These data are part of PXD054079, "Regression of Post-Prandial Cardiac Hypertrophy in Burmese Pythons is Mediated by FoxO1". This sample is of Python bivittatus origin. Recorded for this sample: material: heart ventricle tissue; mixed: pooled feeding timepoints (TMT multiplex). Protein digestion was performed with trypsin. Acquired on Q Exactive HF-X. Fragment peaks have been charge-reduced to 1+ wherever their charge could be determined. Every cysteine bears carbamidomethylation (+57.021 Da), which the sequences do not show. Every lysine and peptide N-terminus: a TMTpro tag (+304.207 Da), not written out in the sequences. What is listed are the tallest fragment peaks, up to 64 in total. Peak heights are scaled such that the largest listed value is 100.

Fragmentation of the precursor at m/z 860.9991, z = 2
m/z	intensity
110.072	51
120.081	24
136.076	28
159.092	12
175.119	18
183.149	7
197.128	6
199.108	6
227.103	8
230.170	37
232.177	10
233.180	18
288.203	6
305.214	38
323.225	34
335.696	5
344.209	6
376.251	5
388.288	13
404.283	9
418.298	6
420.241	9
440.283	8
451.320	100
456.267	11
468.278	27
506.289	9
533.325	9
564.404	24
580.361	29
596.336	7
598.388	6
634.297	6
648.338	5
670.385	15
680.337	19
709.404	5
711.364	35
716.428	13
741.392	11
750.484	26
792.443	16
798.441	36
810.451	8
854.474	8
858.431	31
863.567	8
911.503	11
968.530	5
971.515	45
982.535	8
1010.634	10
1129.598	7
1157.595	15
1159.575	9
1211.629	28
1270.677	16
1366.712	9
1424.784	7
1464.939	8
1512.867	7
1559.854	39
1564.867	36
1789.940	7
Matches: {"YQDFLWLK": 0.99}
Modifications: only the fixed ones | Chemical formula: C72[13C]14H127N13[15N]4O19 | Calculated monoisotopic mass: 1719.9845 Da | Backbone bonds with an ion: 7 of 7 | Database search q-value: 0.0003 | Neutral mass: 1719.984 Da | Residues the ladder does not order: none
Matched peaks:
* 451.320 = y1
* 971.515 = b5
* 305.214 = whole tag
* 711.364 = b3
* 858.431 = b4
* 136.076 = Y immonium
* 468.278 = b1
* 750.484 = y3
* 564.404 = y2
* 120.081 = F immonium
* 1270.677 = b7
* 1157.595 = b6
* 159.092 = W immonium
* 1010.634 = y5
* 863.567 = y4
* 440.283 = a1
* 596.336 = b2
* 1129.598 = a6